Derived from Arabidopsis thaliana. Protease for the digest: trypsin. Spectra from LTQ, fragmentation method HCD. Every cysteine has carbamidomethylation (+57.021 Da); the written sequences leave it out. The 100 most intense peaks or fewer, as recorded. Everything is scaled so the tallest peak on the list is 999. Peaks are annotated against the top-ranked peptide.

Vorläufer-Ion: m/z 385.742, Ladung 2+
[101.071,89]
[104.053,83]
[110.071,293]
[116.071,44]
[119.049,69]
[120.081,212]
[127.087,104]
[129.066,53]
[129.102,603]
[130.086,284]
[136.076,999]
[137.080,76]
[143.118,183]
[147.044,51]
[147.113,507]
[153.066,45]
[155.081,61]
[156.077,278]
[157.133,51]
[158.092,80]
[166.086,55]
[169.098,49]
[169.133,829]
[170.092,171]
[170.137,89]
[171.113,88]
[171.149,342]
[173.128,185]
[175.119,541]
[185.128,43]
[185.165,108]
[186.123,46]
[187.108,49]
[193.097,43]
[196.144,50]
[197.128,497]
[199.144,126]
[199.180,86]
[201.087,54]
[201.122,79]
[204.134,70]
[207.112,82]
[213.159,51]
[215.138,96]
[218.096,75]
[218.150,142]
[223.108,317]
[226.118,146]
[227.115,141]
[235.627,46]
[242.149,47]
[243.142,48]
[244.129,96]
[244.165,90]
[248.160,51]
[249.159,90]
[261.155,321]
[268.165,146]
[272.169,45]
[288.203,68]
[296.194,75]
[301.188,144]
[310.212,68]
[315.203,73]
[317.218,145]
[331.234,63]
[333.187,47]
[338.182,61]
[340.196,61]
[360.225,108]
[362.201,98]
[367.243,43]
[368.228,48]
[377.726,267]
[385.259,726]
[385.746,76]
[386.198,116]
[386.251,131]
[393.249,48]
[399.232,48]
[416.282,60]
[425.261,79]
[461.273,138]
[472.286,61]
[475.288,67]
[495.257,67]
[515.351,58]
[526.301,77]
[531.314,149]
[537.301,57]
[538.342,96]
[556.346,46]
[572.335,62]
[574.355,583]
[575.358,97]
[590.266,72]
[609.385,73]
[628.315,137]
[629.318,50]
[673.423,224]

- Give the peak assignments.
  147.113 (y1+ +K) | 261.155 (y2+ +N) | 360.225 (y3+ +V) | 461.273 (y4+ +T) | 574.355 (y5+ +L) | 673.423 (y6+ +V) | 197.128 (b2+ +PV) | 310.212 (b3+ +L) | 129.102 (y1-H2O+) | 130.086 (y1-NH3+) | 244.129 (y2-NH3+) | 556.346 (y5-H2O+) | 393.249 (b4-H2O+) | 169.133 (a2+) | 170.137 (a2+ 13C) | 575.358 (y5+ 13C)

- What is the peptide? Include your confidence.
  PVLTVNK (0.99)

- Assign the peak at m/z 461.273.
  m/z 461.273 represents y4+, namely the last 4 residues (TVNK), charge 1+.

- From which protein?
  Elongation factor 2 (LOS1, Q9ASR1), residues 153 to 159; number of other genes with the same peptide: 9.

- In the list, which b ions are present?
  b2 and b3.

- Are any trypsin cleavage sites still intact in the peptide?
  Missed sites: 0.